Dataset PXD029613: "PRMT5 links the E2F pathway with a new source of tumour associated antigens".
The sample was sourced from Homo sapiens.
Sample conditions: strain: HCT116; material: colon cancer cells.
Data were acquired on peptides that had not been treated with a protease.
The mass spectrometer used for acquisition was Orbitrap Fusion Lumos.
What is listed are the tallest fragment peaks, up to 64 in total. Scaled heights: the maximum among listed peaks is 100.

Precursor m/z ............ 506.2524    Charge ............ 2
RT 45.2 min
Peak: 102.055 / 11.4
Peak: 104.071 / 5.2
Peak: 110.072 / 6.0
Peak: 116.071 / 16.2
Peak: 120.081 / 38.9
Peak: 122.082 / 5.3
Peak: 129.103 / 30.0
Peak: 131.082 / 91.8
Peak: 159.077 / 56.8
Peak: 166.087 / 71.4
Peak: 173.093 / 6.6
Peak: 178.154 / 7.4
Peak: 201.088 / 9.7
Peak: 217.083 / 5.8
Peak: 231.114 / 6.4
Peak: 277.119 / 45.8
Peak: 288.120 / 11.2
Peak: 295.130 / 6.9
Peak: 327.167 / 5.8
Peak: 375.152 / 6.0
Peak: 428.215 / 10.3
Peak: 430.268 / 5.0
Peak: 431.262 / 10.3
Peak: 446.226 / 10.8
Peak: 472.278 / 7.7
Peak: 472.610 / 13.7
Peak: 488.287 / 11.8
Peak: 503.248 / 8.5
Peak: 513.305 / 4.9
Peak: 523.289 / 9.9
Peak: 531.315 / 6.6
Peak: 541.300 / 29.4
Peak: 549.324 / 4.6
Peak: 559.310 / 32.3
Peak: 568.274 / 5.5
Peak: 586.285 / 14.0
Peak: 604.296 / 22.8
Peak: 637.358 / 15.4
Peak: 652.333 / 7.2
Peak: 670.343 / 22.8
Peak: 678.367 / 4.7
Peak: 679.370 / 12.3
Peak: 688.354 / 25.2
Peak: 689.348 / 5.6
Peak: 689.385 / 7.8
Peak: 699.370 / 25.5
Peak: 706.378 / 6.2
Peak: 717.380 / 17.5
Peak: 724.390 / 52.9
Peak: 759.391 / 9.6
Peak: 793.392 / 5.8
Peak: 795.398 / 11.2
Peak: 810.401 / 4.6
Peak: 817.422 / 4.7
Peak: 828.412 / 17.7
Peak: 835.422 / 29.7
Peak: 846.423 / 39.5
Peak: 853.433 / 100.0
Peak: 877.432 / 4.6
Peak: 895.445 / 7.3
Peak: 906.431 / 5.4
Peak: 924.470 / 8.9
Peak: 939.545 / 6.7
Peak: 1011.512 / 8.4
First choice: SAESKTIEF
Confidence: very high, 99%
Mods: none; Formula: C44H70N10O17; Monoisotopic mass: 1010.4920 Da; Error: -1.8 ppm; Bonds covered: 8 of 8; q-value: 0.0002; From protein: E3 SUMO-protein ligase RanBP2 (RANBP2, P49792); Residues: 993-1001; Protein's organism: Homo sapiens; Stretches of unproven order: none
Peak identities: E immonium (102.06); F immonium (120.08); a2 (131.08); b2 (159.08); y1 (166.09); internal AE-CO (173.09); internal AE (201.09); internal ES (217.08); y2-H2O (277.12); b3 (288.12); y2 (295.13); b4 (375.15); internal SKTI (430.27); internal ESKT (446.23); internal KTIE (472.28); b5 (503.25); b6-H2O (586.29); b6 (604.30); y5 (637.36); a7 (689.39); b7-H2O (699.37); y6-H2O (706.38); b7 (717.38); y6 (724.39); b8-H2O (828.41); y7-H2O (835.42); b8 (846.42); y7 (853.43); y8 (924.47)